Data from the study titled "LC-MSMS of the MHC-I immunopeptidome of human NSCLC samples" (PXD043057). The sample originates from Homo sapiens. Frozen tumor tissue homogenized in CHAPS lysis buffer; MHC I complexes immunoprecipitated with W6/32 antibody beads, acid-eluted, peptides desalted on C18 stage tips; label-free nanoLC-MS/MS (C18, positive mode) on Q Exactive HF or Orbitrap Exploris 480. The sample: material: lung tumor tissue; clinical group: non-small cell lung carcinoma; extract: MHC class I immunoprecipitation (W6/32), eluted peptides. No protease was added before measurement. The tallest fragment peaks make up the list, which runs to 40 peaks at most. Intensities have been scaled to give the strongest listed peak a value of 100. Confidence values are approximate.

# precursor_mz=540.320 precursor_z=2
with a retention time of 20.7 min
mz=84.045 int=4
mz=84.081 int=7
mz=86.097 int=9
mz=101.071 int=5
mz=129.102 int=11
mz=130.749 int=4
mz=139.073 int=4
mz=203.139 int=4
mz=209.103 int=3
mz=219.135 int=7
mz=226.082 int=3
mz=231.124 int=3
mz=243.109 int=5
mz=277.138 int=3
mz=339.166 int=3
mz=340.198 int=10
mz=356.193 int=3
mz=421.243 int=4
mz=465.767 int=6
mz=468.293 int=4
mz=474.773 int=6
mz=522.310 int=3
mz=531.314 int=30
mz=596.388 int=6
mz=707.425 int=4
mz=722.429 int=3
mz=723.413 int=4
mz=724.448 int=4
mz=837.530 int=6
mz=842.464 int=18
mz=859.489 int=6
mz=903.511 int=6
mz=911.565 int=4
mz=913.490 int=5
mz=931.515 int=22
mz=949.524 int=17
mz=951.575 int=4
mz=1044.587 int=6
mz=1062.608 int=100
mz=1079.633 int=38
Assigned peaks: y2+ at 203.139, y3+ at 340.198, y4+ at 468.293, y5+ at 596.388, y6+ at 724.448, y7+ at 837.530, y8+ at 951.575, b2+ at 243.109, b3+ at 356.193, b8++ at 474.773, y6-NH3+ at 707.425, b2-NH3+ at 226.082, b3-NH3+ at 339.166, b6-H2O+ at 722.429, b6-NH3+ at 723.413, b7-H2O+ at 859.489, b8-NH3+ at 931.515, b8-H2O++ at 465.767, a1+ at 101.071, p-H2O++ at 531.314, p+ at 1079.633, Q-NH3 immonium at 84.045, K-NH3 immonium at 84.081, L/I immonium at 86.097
Best hit: QNLQKKHAL
P(correct): 0.99
Mods: none; Molecular formula: C47H82N16O13; Cleavages seen: 8 of 8; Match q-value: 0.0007; Protein: Spectrin alpha chain, non-erythrocytic 1 (SPTAN1, Q13813); Location: 714-722; Organism: Homo sapiens; Neutral mass: 1078.625 Da; Stretches of unproven order: none